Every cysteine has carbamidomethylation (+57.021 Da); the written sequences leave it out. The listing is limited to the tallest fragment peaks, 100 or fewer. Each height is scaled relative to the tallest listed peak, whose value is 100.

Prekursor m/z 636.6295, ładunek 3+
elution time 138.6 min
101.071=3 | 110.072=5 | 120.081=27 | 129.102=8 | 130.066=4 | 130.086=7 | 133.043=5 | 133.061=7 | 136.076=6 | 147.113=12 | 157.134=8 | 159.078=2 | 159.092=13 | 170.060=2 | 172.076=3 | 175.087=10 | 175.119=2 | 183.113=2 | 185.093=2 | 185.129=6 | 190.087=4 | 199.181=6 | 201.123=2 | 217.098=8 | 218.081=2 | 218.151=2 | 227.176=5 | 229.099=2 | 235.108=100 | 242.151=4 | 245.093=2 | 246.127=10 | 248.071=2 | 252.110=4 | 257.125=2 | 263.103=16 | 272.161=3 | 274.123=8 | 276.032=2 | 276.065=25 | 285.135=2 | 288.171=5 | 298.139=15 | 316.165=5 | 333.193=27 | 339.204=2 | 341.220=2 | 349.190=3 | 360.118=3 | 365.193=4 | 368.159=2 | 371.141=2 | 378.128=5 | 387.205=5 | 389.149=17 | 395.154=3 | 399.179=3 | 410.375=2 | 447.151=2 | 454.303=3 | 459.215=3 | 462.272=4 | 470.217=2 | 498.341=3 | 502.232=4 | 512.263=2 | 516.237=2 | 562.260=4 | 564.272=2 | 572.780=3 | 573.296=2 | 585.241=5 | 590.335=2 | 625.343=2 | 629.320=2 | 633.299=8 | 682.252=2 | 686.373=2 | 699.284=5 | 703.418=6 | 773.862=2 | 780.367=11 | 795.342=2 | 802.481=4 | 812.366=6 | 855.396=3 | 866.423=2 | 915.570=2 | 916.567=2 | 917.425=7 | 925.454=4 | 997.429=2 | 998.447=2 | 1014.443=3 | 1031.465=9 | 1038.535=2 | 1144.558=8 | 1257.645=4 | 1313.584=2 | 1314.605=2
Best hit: DFDCLIINHFANDWK
Certainty: 0.99
Formula: C87H122N22O25S
Calculated mass: 1906.8672 Da
Precursor mass error: -0.3 ppm
Matched intensity: 68%
Backbone bonds with an ion: 11 of 14
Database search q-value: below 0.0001
From protein: Uncharacterized protein (DPMN_113168, A0A9D4KHY8)
Position in protein: 237-251
Observed mass: 1906.867 Da
Annotation:
110.07: immonium H
120.08: immonium F
129.10: y1-18
130.09: y1-17
133.04: immonium C(cam)
147.11: y1
159.09: immonium W
199.18: internal-LI-28
227.18: internal-LI
235.11: a2
245.09: b2-18
246.13: internal-CL-28
248.07: internal-DC-28
252.11: internal-NH
263.10: b2
274.12: internal-CL
276.07: internal-DC
285.14: internal-HF
316.17: y2-17
333.19: y2
341.22: internal-IIN
360.12: b3-18
365.19: internal-INH
378.13: b3
387.21: internal-CLI
389.15: internal-DCL
399.18: internal-NHF
454.30: internal-LIIN
459.22: y7^2
470.22: internal-NHFA
502.23: internal-DCLI
512.26: internal-INHF
516.24: y8^2
562.26: y4
564.27: y9-17^2
572.78: y9^2
629.32: y10^2
633.30: y5
780.37: y6
917.43: y7
1014.44: y8-17
1031.47: y8
1144.56: y9
1257.65: y10
Probable second peptide in the scan: ALSPLQQQQLVLQIMAK/3 at m/z 637.03, with b2 185.13, y2 218.15, b3 272.16, y3 349.19, y4 462.27, y5 590.34, y6 703.42, y7 802.48, y8 915.57

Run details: In terms of species, the sample is from Dreissena rostriformis bugensis. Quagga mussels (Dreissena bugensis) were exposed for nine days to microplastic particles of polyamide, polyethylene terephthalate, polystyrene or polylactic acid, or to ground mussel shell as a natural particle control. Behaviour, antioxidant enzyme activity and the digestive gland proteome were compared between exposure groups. Conditions of this sample: material: digestive gland. The peptides result from digestion with trypsin. The measurements were made on Q Exactive HF-X.